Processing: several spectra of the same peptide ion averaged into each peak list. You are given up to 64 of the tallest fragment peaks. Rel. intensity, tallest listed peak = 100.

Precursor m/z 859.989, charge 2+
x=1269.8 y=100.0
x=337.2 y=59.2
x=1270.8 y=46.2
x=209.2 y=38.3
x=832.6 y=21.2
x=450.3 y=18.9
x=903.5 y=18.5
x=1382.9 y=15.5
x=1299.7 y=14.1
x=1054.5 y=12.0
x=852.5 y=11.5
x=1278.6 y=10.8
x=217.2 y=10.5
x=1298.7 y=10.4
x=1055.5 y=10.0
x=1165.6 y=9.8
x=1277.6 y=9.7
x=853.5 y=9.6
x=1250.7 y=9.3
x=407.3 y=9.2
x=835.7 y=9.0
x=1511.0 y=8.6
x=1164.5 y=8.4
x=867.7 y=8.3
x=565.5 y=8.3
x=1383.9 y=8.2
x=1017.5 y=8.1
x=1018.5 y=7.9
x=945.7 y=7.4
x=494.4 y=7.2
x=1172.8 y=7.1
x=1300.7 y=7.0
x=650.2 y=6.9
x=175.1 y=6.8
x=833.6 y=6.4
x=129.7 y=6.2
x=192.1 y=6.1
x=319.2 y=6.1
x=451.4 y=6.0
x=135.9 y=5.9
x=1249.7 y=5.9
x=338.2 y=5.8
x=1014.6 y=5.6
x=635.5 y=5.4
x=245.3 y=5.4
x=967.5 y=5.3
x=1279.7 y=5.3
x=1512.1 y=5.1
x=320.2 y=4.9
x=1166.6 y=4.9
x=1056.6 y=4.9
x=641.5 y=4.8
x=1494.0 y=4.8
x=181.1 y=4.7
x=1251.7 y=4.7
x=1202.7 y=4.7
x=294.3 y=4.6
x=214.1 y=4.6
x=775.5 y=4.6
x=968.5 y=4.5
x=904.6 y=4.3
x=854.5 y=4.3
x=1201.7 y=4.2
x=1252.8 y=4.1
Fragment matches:
y1	175.1
a2	181.1
b2-NH3	192.1
b2	209.2
b3-H2O	319.2
b3	337.2
b4	450.3
b4 isotope	451.4
y4	494.4
y13++	635.5
y8	832.6
y8 isotope	833.6
y9	945.7
b10-NH3	967.5
y12	1172.8
y13	1269.8
y13 isotope	1270.8
y14	1382.9
y14 isotope	1383.9
y15-NH3	1494.0
y15	1511.0
y15 isotope	1512.1
Proposed peptides:
  AHQLPGGLLPAGITAFR (99%)
Modified residues: none | Chemical formula: C79H127N23O20 | Matched intensity: 56% | Backbone bonds with an ion: 8 of 16 | Stretches of unproven order: A1-H2, G6-L8, P10-I13, T14-F16

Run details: Source species: Zea mays. MS/MS fragmentation: HCD. Fragment m/z values are accurate only to about 0.5.